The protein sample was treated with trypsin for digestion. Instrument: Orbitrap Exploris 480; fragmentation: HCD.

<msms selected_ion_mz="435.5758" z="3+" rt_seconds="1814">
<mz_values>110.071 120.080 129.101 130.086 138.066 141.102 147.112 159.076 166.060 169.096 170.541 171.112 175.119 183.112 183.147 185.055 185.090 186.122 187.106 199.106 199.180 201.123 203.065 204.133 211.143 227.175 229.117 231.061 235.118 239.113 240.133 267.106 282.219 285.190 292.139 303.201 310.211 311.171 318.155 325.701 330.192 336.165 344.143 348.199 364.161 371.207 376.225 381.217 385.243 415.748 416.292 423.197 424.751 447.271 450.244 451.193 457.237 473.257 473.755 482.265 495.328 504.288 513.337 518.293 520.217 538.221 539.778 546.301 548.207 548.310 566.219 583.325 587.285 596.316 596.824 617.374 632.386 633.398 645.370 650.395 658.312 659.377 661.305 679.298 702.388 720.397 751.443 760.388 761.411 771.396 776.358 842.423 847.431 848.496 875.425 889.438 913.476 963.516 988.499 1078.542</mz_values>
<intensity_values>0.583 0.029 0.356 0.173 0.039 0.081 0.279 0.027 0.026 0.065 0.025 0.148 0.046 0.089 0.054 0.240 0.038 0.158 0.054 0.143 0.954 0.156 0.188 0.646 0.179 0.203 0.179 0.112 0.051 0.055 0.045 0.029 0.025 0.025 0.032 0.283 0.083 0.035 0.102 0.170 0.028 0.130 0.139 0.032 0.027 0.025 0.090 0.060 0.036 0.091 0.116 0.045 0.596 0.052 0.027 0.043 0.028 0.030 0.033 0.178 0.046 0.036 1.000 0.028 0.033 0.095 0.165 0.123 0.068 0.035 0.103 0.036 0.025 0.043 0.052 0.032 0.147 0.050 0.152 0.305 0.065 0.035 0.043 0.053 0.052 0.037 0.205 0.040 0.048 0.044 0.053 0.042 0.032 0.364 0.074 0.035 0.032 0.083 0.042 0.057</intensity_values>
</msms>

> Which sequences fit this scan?
* ILDDPTHPLVGK (0.99)

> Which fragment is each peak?
| m/z | ion |
|---|---|
| 110.071 | H immonium |
| 129.101 | y1-H2O |
| 130.086 | y1-NH3 |
| 147.112 | y1 |
| 171.112 | PT-CO internal |
| 183.147 | PL-CO internal |
| 186.122 | y2-H2O |
| 187.106 | y2-NH3 |
| 199.106 | PT internal |
| 199.180 | a2 |
| 201.123 | LD-CO internal |
| 203.065 | DD-CO internal |
| 204.133 | y2 |
| 211.143 | PL internal |
| 227.175 | b2 |
| 229.117 | LD internal |
| 231.061 | DD internal |
| 235.118 | HP internal |
| 239.113 | TH internal |
| 285.190 | y3-H2O |
| 303.201 | y3 |
| 310.211 | PLV internal |
| 318.155 | PTH-H2O internal |
| 325.701 | y6++ |
| 336.165 | PTH internal |
| 344.143 | LDD internal |
| 348.199 | HPL internal |
| 376.225 | y7++ |
| 415.748 | y8-H2O++ |
| 424.751 | y8++ |
| 447.271 | HPLV internal |
| 451.193 | DPTH internal |
| 473.257 | y9-H2O++ |
| 473.755 | y9-NH3++ |
| 482.265 | y9++ |
| 513.337 | y5 |
| 539.778 | y10++ |
| 546.301 | PTHPL internal |
| 596.316 | y11++ |
| 645.370 | PTHPLV internal |
| 650.395 | y6 |
| 751.443 | y7 |
| 848.496 | y8 |
| 889.438 | b8 |
| 963.516 | y9 |
| 1078.542 | y10 |

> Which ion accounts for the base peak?
The ion at m/z 513.337 is y5, corresponding to the last 5 residues (PLVGK), charge 1+.

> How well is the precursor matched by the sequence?
m/z calculated: 435.5785. Resulting error: -6.1 ppm.

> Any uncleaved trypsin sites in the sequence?
Missed cleavages: none.